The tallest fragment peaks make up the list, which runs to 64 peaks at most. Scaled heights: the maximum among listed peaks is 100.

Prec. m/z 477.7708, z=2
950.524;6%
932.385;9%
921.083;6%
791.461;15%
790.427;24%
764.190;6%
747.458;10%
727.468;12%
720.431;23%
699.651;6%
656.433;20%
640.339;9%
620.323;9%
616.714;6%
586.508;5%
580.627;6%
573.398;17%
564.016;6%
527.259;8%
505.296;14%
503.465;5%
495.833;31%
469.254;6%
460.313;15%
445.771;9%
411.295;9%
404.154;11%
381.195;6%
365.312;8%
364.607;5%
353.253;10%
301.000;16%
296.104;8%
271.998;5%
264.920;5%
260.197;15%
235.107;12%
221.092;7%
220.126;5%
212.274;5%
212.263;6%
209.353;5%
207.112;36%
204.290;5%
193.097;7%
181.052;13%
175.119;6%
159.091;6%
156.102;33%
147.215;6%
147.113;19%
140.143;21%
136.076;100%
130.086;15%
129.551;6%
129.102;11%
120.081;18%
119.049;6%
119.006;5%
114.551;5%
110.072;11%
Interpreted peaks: 147.113 [y1 +K], 260.197 [y2 +L], 460.313 [y3 +K[Lactyl]], 573.398 [y4 +L], 720.431 [y5 +M[Oxidation]], 791.461 [y6 +A], 235.107 [b2 +YA], 129.102 [y1-H2O], 130.086 [y1-NH3], 656.433 [y5-CH4SO], 727.468 [y6-CH4SO], 207.112 [a2], 445.771 [parent-CH4SO 2+], 469.254 [parent-NH3 2+], 136.076 [imm. Y]
Suggested sequence: YAM[Oxidation]LK[Lactyl]LK [90%]
Modified residues: oxidation on M3 and lactylation on K5
Molecular formula: C44H75N9O12S
Error: +1.5 ppm
Backbone bonds with an ion: 6 of 6
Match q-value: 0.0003
Observed mass: 953.527 Da

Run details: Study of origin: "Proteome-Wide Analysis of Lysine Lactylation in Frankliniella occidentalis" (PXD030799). Organism(s): Frankliniella sp. BIOUG14947-G11. Sample details: material: whole insect; extract: anti-lactyllysine immunoaffinity enrichment. Proteins were subjected to digestion with trypsin. Acquisition: HCD on Q Exactive HF.